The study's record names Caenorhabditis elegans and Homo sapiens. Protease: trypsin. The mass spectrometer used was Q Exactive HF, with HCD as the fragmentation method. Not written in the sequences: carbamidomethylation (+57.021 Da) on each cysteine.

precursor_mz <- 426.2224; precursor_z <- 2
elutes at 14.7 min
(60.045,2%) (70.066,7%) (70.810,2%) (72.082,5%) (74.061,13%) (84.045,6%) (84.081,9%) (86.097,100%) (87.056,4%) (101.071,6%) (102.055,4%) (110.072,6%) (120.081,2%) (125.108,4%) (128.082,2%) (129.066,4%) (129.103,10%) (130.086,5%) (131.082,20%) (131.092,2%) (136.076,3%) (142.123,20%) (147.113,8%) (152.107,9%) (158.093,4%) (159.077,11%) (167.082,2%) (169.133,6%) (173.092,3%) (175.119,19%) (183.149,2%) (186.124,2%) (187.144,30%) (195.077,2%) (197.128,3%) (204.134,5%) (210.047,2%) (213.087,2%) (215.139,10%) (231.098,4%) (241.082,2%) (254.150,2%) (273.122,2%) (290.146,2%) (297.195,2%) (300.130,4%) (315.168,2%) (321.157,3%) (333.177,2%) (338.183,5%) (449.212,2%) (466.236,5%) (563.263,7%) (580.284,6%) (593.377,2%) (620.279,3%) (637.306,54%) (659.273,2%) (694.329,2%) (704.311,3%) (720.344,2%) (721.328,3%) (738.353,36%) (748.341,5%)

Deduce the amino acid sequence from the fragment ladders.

The neutral mass is 850.430 Da for the 2+ precursor at m/z 426.2224.

The y-ion series, read from the C-terminus, with a start of 19.018 (water plus a proton):
y1 175.119: +156.101 = R
y2 338.183: +163.064 = Y
y3 466.236: +128.053 = Q
y4 580.284: +114.048 = N
y5 637.306: +57.022 = G
y6 738.353: +101.047 = T
Subtracting the last y ion from MH+: 113.08 = L/I

The spectrum is assigned to LTGNQYR, calculated mass 850.430 Da. The masses do not tell L from I, so that choice is not read from the ladders.

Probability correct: 0.99
Fragment matches: 74.061 [Imm-T] | 84.045 [Imm-Q-NH3] | 86.097 [Imm-L/I] | 87.056 [Imm-N] | 101.071 [Imm-Q] | 131.082 [internal-TG-CO] | 136.076 [Imm-Y] | 158.093 [y1-NH3] | 159.077 [internal-TG] | 175.119 [y1] | 187.144 [a2] | 197.128 [b2-H2O] | 215.139 [b2] | 254.150 [b3-H2O] | 273.122 [internal-TGN] | 300.130 [internal-GNQ] | 321.157 [y2-NH3] | 338.183 [y2] | 449.212 [y3-NH3] | 466.236 [y3] | 563.263 [y4-NH3] | 580.284 [y4] | 620.279 [y5-NH3] | 637.306 [y5] | 720.344 [y6-H2O] | 721.328 [y6-NH3] | 738.353 [y6]